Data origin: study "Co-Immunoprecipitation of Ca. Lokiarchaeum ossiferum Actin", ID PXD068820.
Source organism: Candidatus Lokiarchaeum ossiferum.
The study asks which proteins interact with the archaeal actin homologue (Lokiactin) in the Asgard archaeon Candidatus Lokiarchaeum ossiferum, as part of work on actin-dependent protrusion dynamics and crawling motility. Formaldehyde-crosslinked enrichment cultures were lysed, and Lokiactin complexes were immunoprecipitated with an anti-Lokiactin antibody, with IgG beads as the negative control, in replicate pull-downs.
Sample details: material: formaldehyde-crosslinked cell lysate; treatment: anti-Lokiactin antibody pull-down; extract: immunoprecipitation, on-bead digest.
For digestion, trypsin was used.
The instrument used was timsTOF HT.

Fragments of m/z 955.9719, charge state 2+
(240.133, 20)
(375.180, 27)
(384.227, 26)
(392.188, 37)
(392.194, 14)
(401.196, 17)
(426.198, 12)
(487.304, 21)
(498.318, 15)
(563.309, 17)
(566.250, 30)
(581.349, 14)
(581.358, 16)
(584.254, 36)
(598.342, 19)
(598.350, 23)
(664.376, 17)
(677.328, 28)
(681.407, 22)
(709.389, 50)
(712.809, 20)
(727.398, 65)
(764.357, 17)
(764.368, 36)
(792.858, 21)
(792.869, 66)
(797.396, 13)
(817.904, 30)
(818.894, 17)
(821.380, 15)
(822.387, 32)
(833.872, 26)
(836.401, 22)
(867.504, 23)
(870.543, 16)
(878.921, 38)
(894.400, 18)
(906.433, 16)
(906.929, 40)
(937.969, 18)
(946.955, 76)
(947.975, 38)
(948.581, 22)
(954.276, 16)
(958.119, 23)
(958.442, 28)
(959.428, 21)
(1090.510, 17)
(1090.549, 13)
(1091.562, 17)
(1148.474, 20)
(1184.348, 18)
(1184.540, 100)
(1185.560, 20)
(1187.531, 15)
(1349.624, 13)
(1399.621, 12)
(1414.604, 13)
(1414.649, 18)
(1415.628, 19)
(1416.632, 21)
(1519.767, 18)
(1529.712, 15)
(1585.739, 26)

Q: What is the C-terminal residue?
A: Lysine, K.

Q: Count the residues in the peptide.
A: A total of 19 residues.

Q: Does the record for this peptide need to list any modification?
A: Modifications to report: none.

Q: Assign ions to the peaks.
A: 392.194 [y3]; 677.328 [y6]; 764.357 [y7]; 821.380 [y8]; 958.442 [y9]; 1184.540 [y11]; 1414.649 [y13]; 792.869 [y15 2+]; 906.433 [y18 2+]; 384.227 [b5]; 598.350 [b7]; 727.398 [b8]; 1090.549 [b11]; 1349.624 [b14]; 1519.767 [b16]; 584.254 [y11-NH3 2+]; 709.389 [b8-H2O]; 946.955 [precursor-H2O 2+]

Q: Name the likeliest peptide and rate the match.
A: VGGIGITEPEHGSDAVNMK 99%